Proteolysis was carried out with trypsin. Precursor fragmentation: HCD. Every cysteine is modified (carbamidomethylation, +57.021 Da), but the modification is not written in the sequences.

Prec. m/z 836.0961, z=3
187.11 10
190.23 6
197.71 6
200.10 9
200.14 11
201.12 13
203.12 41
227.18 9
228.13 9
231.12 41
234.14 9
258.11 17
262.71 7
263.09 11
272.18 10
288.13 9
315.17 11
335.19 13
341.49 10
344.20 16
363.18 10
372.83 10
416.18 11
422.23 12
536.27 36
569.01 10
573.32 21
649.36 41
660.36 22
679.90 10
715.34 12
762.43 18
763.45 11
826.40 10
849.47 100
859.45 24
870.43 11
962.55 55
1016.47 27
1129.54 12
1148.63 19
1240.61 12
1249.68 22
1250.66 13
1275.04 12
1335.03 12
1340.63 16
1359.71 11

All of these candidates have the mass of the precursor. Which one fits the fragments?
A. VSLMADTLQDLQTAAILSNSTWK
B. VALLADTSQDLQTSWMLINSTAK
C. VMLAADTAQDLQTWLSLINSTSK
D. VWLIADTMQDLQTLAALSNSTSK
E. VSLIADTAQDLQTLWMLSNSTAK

Answer: C, VMLAADTAQDLQTWLSLINSTSK.

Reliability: 90%
Peak assignments:
mz,ion
234.14,y2
335.19,y3
422.23,y4
536.27,y5
649.36,y6
762.43,y7
849.47,y8
962.55,y9
1148.63,y10
1249.68,y11
231.12,b2
344.20,b3
1016.47,b10
1129.54,b11
203.12,a2
200.10,internal-AQ
200.14,internal-IN-CO
201.12,internal-LS
227.18,internal-LI
228.13,internal-IN
258.11,internal-AAD
288.13,internal-TW
315.17,internal-INS
416.18,internal-DTAQ